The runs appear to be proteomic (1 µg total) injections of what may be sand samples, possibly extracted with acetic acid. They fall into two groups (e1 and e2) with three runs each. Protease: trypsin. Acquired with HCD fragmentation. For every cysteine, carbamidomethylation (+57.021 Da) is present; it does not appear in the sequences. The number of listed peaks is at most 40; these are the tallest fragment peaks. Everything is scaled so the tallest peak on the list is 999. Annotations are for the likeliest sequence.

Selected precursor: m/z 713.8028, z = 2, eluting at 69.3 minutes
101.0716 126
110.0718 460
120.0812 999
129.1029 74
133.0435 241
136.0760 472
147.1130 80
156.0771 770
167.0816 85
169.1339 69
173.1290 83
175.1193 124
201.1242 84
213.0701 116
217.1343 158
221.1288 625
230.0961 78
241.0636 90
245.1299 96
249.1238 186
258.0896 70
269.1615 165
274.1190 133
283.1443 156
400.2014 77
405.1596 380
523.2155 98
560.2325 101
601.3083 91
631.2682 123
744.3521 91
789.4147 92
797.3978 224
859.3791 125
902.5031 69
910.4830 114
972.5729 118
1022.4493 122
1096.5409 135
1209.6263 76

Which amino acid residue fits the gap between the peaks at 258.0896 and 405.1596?
A residue mass of 147.0684, that of phenylalanine (F), matches the observed gap of 147.0700.

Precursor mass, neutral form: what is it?
Neutral mass: 1425.591 Da; formula: (m/z − 1.00728) × 2.

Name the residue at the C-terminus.
Histidine, symbol H.

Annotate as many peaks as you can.
110.07 [immonium H], 120.08 [immonium F], 133.04 [a1+], 136.08 [immonium Y], 156.08 [y1+], 217.13 [int PF-CO], 230.10 [a2+], 245.13 [int PF], 258.09 [b2+], 269.16 [y2+], 400.20 [y3+], 405.16 [b3+], 523.22 [int PFYD], 560.23 [y4+], 631.27 [y5+], 744.35 [y6+], 859.38 [y7+], 1022.45 [y8+]

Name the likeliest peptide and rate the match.
CPFYDIACMLH (99%)

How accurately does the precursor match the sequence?
The expected m/z is 713.8013, making the error +2.2 ppm.

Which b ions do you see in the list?
b2 and b3.

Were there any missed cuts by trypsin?
It has none.

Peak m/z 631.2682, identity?
Peak at m/z 631.2682, assigned y5+: the last 5 residues (ACMLH), charge 1+.